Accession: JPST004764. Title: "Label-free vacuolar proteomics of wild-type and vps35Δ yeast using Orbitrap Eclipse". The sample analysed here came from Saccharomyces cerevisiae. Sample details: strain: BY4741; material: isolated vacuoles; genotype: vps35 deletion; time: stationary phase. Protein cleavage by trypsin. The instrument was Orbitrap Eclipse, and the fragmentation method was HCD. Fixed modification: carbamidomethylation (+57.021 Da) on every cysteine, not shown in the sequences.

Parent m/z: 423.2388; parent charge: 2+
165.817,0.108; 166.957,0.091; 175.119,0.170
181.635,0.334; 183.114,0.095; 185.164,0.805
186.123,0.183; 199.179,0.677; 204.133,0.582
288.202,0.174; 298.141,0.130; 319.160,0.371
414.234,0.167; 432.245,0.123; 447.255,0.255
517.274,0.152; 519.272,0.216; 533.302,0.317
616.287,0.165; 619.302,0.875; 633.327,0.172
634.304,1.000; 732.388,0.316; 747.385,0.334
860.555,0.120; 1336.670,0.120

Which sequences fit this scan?
LQATLDGK, 0.99

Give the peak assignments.
204.133: y2+, 319.160: y3+, 732.388: y7+, 186.123: y2-H2O+, 414.234: b4+, 432.245: y4+

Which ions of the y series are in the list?
y2, y3, y4 and y7.

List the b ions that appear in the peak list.
b4.